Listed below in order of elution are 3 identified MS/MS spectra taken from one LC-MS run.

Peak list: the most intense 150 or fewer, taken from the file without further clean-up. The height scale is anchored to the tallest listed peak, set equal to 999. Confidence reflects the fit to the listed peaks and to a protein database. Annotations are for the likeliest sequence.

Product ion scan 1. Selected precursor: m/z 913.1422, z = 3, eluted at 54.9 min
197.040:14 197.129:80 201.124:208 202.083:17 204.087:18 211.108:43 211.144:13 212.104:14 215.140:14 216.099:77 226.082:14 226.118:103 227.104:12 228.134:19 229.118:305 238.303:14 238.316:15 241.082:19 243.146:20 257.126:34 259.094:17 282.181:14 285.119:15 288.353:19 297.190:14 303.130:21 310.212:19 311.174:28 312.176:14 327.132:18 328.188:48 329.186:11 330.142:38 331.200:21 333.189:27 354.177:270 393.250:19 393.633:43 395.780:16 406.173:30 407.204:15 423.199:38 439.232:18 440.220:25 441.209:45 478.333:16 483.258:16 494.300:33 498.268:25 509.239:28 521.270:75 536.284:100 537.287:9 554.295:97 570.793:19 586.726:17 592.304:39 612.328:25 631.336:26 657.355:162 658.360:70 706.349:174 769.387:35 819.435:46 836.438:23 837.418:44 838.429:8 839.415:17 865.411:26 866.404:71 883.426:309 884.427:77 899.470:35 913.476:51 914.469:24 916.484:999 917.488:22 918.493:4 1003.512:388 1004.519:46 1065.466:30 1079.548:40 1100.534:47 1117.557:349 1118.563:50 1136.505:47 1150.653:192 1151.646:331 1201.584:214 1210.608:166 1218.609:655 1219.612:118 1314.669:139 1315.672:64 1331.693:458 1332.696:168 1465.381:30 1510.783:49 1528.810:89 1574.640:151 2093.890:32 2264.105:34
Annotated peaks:
* 197.129 = internal-VP
* 201.124 = a2
* 202.083 = internal-NS
* 211.108 = b2-H2O
* 211.144 = internal-PL
* 212.104 = internal-NP
* 215.140 = internal-LT
* 216.099 = internal-QS
* 226.118 = internal-PQ
* 228.134 = internal-LN
* 229.118 = b2
* 257.126 = internal-QQ
* 285.119 = internal-TNS-H2O
* 303.130 = internal-TNS
* 310.212 = internal-PVL
* 311.174 = internal-NPV
* 328.188 = b3
* 330.142 = internal-SQN
* 333.189 = y3
* 354.177 = internal-PQQ
* 439.232 = internal-QNPV
* 441.209 = internal-PQQS
* 483.258 = internal-PLNAS
* 521.270 = y5
* 554.295 = internal-PQQSI
* 592.304 = y6
* 706.349 = y7
* 819.435 = y8
* 899.470 = y9-NH3
* 916.484 = y9
* 917.488 = y9 isotope
* 918.493 = y9 2nd isotope
* 1003.512 = y10
* 1004.519 = y10 isotope
* 1079.548 = b10-NH3
* 1100.534 = y11-NH3
* 1117.557 = y11
* 1118.563 = y11 isotope
* 1201.584 = y12-NH3
* 1210.608 = b11
* 1218.609 = y12
* 1219.612 = y12 isotope
* 1314.669 = y13-NH3
* 1315.672 = y13-NH3 isotope
* 1331.693 = y13
* 1332.696 = y13 isotope
* 1510.783 = y15-NH3
First choice: EVVPQQSISQNPVLTNSPLNASTSAR (prob. 99%)
Mass error: +0.2 ppm | Source protein: Jab1/MPN domain metalloenzyme (M67 family) (A0A3Q0KLT6) | Position in protein: 6-31 | Organism: Schistosoma mansoni

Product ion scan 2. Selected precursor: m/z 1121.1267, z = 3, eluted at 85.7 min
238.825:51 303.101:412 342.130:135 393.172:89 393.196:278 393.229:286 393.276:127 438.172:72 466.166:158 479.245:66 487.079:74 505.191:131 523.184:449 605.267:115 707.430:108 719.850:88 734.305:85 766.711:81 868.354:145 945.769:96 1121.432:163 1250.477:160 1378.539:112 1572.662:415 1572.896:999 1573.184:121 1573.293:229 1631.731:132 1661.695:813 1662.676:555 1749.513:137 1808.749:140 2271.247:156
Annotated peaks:
* 303.101 = b2
* 342.130 = internal-PDE
* 438.172 = a3
* 466.166 = b3
* 505.191 = internal-YPDE
* 523.184 = b4
* 605.267 = y4
* 734.305 = y5
* 868.354 = b7-H2O
* 1250.477 = y9
* 1378.539 = y10
* 1661.695 = y13
* 1808.749 = y14
First choice: [Acetyl]-MEYGYTVYPDEYFPSVQEEEEEEWDR (prob. 90%)
Mass error: -0.7 ppm | Source protein: Putative alpha-actinin (A0A3Q0KE94) | Position in protein: 1-26 | Organism: Schistosoma mansoni

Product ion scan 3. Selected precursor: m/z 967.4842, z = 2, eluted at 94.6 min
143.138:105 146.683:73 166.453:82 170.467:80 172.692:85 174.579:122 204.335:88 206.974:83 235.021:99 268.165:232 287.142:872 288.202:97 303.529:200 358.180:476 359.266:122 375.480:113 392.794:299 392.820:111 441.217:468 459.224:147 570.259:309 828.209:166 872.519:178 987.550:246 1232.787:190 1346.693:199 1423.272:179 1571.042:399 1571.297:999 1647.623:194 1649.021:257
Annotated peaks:
* 287.142 = b2
* 358.180 = b3
* 359.266 = y3
* 441.217 = b4-H2O
* 459.224 = b4
* 570.259 = b5-H2O
* 872.519 = y8
* 987.550 = y9
* 1346.693 = y12
First choice: [Acetyl]-MLATEMDLDSAVQQVLK (prob. 90%)
Mass error: +0.1 ppm | Source protein: 40S ribosomal protein S12 (G4VAJ9) | Position in protein: 1-17 | Organism: Schistosoma mansoni

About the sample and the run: This sample is of Schistosoma mansoni origin. Sample details: material: esophageal fragment; time: adult, 45 days after mouse infection. enzyme=trypsin.